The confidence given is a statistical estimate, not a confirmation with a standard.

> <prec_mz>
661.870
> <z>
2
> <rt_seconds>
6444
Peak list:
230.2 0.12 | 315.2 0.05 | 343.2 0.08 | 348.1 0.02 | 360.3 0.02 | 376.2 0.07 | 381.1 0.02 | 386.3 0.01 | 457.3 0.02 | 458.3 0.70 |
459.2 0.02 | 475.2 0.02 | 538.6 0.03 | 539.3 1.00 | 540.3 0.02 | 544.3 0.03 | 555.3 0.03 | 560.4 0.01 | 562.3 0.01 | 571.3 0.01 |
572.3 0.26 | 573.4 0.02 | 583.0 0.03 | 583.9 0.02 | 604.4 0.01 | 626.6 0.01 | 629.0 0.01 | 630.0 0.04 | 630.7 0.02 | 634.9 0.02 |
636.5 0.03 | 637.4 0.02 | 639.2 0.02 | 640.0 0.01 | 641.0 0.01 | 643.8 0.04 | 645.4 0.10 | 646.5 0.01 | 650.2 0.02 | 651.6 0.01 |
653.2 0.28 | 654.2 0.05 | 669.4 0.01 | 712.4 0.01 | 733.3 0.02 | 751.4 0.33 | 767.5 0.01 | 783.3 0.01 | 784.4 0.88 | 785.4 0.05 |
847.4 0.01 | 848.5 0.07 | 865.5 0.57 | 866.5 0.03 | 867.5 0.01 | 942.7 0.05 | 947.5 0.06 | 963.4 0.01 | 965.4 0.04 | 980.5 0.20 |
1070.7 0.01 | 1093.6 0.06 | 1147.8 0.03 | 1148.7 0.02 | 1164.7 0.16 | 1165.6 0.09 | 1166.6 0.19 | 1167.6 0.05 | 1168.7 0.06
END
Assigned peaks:
| m/z | ion |
|---|---|
| 315.2 | a1 |
| 343.2 | b1 |
| 458.3 | b2 |
| 459.2 | b2 iso1 |
| 539.3 | y2 |
| 540.3 | y2 iso1 |
| 544.3 | a3 |
| 555.3 | b3-NH3 |
| 572.3 | b3 |
| 573.4 | b3 iso1 |
| 653.2 | precursor-H2O 2+ |
| 733.3 | y4-H2O |
| 751.4 | y4 |
| 784.4 | b5 |
| 785.4 | b5 iso1 |
| 848.5 | y5-NH3 |
| 865.5 | y5 |
| 866.5 | y5 iso1 |
| 947.5 | b6 |
| 980.5 | y6 |
First choice: [TMT6plex]-IDNPDYK[TMT6plex] - 0.99
Modifications: a TMT 6/10/11-plex tag on the N-terminus and a TMT 6/10/11-plex tag on K7 | Elemental formula: C54[13C]8H97N11[15N]2O18 | Theoretical neutral mass: 1321.7284 Da | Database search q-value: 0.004 | Observed mass: 1321.725 Da | Peptide ends: one end was not made by the enzyme

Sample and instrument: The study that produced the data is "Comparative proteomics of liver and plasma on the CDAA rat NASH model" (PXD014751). Biological source: Rattus norvegicus. Proteins were digested with trypsin. MS2 spectra: CID, acquired on Orbitrap Fusion Lumos. MS2 resolution: low (0.5 m/z tolerance).